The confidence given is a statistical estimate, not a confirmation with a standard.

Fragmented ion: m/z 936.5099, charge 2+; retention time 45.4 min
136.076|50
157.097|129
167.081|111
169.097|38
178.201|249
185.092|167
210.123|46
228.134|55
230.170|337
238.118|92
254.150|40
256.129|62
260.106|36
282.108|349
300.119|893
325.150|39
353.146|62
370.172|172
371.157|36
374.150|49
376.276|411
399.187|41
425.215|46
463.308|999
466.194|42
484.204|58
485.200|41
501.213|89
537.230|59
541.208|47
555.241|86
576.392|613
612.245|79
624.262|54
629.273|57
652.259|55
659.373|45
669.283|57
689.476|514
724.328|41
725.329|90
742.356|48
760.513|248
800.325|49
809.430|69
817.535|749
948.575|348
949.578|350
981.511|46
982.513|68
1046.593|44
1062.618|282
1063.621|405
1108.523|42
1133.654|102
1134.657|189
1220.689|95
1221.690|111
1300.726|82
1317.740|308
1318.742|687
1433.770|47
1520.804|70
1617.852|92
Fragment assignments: 376.276 = y1 | 463.308 = y2 | 576.392 = y3 | 689.476 = y4 | 760.513 = y5 | 817.535 = y6 | 948.575 = y7 | 1062.618 = y8 | 1133.654 = y9 | 1220.689 = y10 | 1317.740 = y11 | 659.373 = y11^2 | 157.097 = b2 | 167.081 = internal-PS-H2O | 185.092 = internal-PS | 238.118 = internal-PSA-H2O | 254.150 = internal-GVP | 256.129 = internal-PSA | 260.106 = internal-MGA | 282.108 = internal-PSD-H2O | 300.119 = internal-PSD | 370.172 = internal-PSAN | 371.157 = internal-DPSA | 374.150 = internal-ANMG | 399.187 = internal-VPSD | 484.204 = internal-PSDPS | 501.213 = internal-PSANM | 555.241 = internal-PSDPSA | 230.170 = tag ion | 949.578 = y7 M+1 | 1221.690 = y10 M+1
Plausible peptides:
  VGVPSDPSANMGALISK(+229.16) [99%]
PTMs: a TMT 6/10/11-plex tag on K17
Precursor error: +1.4 ppm
Share of listed intensity explained: 72%
Bond coverage: 12 of 16
Protein: 2-aminomuconic semialdehyde dehydrogenase (Aldh8a1, Q8BH00)
Position in protein: 316-332
Taxon: Mus musculus

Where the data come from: The sample originates from Mus musculus. Sample conditions: run type: fraction series; material: liver; genotype: Hlcs floxed; time: 24 h fasted; tmt mix: eGFP-injected control and iCre-injected Hlcs liver knockout; fraction: 1. The protease here was trypsin. The mass spectrometer used was Orbitrap Fusion Lumos, with HCD as the fragmentation method.